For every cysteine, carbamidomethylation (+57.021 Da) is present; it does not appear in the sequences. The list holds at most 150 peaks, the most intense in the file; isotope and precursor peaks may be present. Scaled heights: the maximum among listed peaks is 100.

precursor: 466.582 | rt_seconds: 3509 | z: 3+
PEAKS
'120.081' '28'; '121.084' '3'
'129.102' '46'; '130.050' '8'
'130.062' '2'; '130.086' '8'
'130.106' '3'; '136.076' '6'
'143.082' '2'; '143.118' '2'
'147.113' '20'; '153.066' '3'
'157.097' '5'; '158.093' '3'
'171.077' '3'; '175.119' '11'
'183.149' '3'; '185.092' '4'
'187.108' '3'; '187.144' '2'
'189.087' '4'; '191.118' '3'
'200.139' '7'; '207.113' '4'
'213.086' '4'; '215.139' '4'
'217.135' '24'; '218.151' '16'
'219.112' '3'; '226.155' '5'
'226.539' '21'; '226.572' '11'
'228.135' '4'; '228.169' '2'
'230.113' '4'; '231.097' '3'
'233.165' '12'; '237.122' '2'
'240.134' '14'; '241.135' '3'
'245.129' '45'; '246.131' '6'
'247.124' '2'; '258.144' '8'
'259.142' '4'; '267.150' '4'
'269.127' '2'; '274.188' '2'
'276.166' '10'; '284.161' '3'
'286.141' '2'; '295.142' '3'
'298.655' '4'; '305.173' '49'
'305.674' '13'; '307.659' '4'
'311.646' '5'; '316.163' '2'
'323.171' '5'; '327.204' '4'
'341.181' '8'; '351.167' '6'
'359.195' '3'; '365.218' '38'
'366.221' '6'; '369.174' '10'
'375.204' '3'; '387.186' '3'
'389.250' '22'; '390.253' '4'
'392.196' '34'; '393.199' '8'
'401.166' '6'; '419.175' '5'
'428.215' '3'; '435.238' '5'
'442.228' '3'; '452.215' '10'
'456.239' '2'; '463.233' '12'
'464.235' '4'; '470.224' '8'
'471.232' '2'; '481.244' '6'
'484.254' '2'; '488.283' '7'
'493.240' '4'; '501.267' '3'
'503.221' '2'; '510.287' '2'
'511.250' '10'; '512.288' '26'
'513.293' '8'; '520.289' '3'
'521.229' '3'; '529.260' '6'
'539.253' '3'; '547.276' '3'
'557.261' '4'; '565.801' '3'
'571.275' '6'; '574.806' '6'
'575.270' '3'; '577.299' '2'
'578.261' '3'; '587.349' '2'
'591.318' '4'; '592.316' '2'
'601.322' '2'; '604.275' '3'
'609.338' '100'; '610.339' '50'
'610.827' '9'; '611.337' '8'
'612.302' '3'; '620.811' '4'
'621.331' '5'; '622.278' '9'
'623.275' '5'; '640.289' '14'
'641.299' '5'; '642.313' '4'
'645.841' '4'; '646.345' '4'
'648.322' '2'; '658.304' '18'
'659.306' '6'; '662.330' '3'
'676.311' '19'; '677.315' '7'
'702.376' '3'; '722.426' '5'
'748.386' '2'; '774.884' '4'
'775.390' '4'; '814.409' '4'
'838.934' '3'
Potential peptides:
- EKTSTEIPFFAK (0.99)
Formula: C65H100N14O20 | Calculated monoisotopic mass: 1396.7238 Da | Matched intensity: 53% | Bond coverage: 9 of 11 | Protein match: NADH:ubiquinone oxidoreductase, NADH-binding (51 kD) subunit (Ferpe_1118, H9UCH6) | Protein positions: 105-116 | Termini: one end was not made by the enzyme
Fragment matches:
120.081 → imm(F)
121.084 → imm(F) isotope
129.102 → y1-H2O+
130.086 → y1-NH3+
147.113 → y1+
200.139 → y2-H2O+
218.151 → y2+
240.134 → b2-H2O+
241.135 → b2-H2O+ isotope
258.144 → b2+
305.173 → y5++
305.674 → y5++ isotope
341.181 → b3-H2O+
359.195 → b3+
365.218 → y3+
366.221 → y3+ isotope
392.196 → int PFF
393.199 → int PFF isotope
419.175 → int TSTE
428.215 → b4-H2O+
463.233 → int PFFA
464.235 → int PFFA isotope
512.288 → y4+
513.293 → y4+ isotope
529.260 → b5-H2O+
547.276 → b5+
609.338 → y5+
610.339 → y5+ isotope
611.337 → y5+ 2nd isotope
648.322 → a6+
658.304 → b6-H2O+
659.306 → b6-H2O+ isotope
676.311 → b6+
677.315 → b6+ isotope
722.426 → y6+

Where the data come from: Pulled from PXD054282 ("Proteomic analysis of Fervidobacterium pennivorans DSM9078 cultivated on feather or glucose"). The specimen is from Fervidobacterium pennivorans DSM 9078. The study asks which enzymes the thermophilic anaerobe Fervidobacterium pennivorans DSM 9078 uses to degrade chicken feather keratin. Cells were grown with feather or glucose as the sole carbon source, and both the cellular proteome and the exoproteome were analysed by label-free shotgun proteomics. The sample: strain: DSM 9078; genome: CP003260. Proteolytic enzyme: trypsin. Acquisition instrument: Orbitrap Exploris 480.